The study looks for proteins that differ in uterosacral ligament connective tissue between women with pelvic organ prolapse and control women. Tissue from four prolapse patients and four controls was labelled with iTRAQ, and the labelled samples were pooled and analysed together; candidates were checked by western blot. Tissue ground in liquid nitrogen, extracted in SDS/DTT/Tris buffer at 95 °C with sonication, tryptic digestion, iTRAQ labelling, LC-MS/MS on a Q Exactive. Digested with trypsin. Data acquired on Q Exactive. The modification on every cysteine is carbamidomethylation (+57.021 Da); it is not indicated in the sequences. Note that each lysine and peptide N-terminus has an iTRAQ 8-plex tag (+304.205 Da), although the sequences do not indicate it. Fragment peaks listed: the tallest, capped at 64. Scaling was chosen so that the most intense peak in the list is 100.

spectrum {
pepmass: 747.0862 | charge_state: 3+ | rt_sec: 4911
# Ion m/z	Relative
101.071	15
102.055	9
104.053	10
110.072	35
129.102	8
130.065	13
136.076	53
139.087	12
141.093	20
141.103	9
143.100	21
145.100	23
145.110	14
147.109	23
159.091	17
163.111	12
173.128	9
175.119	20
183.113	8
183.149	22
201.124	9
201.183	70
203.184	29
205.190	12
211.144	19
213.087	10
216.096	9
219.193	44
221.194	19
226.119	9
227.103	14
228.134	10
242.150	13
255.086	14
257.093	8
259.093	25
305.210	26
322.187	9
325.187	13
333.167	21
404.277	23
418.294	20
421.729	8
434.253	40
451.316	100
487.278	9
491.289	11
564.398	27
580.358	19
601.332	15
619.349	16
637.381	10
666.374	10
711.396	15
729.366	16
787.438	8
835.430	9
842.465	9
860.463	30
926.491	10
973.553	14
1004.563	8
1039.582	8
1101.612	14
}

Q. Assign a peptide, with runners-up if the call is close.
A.
1. EPESILQVLSQMEK: 99%

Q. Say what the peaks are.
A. 451.316 -> y1; 580.358 -> y2; 711.396 -> y3; 926.491 -> y5; 1039.582 -> y6; 434.253 -> b1; 860.463 -> b5; 973.553 -> b6; 1101.612 -> b7; 729.366 -> b4-H2O; 842.465 -> b5-H2O; 101.071 -> Imm-Q; 102.055 -> Imm-E; 104.053 -> Imm-M; 305.210 -> cleaved tag

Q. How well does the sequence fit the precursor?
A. The expected m/z is 747.0870, making the error -1.0 ppm.